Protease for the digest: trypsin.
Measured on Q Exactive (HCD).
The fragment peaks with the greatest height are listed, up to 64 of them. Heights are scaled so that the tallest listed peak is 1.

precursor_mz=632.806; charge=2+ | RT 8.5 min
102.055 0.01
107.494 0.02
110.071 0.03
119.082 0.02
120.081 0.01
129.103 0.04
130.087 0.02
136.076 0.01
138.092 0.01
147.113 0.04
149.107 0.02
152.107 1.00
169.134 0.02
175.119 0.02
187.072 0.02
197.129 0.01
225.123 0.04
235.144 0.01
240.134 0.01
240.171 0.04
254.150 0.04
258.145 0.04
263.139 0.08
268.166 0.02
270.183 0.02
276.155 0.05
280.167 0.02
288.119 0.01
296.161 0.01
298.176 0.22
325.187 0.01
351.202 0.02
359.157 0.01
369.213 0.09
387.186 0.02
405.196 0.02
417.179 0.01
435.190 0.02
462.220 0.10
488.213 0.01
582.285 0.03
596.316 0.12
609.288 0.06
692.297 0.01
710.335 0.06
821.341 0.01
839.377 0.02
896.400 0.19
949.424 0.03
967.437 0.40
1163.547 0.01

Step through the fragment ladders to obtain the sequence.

With m/z 632.806 and charge 2+, the precursor has a neutral mass of 1263.597 Da.

y series (read from the C-terminus; start 19.018, water plus a proton):
y1 147.113: +128.095 = K
y2 276.155: +129.042 = E
y3 405.196: +129.041 = E
y4 462.220: +57.024 = G
y5 609.288: +147.068 = F
y6 710.335: +101.047 = T
y7 839.377: +129.042 = E
y8 896.400: +57.023 = G
y9 967.437: +71.037 = A
Taking the last y ion from MH+ leaves 297.17 = unidentified residues

b series, read from the N-terminus, starting from a proton (1.007):
b ion 298.176: +297.169 = unidentified residues
b ion 369.213: +71.037 = A

So far the sequence reads [297.169 Da]AGETFGEEK, with masses in place of the unread parts.

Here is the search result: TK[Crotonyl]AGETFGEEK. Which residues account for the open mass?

TK[Crotonyl] accounts for the 297.169 gap (calc. 297.169).
The whole peptide comes to 1263.598 Da, against 1263.597 measured.

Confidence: 0.99
Annotation:
| m/z | ion |
|---|---|
| 147.11 | y1 |
| 276.16 | y2 |
| 405.20 | y3 |
| 462.22 | y4 |
| 609.29 | y5 |
| 710.34 | y6 |
| 839.38 | y7 |
| 896.40 | y8 |
| 967.44 | y9 |
| 582.29 | y10 2+ |
| 298.18 | b2 |
| 369.21 | b3 |
| 129.10 | y1-H2O |
| 130.09 | y1-NH3 |
| 258.15 | y2-H2O |
| 387.19 | y3-H2O |
| 949.42 | y9-H2O |
| 280.17 | b2-H2O |
| 351.20 | b3-H2O |
| 270.18 | a2 |
| 187.07 | GE internal |
| 240.17 | K[Crotonyl]A-CO internal |
| 268.17 | K[Crotonyl]A internal |
| 288.12 | GET internal |
| 325.19 | K[Crotonyl]AG internal |
| 359.16 | AGET internal |
| 435.19 | GETF internal |
| 102.06 | immonium E |
| 120.08 | immonium F |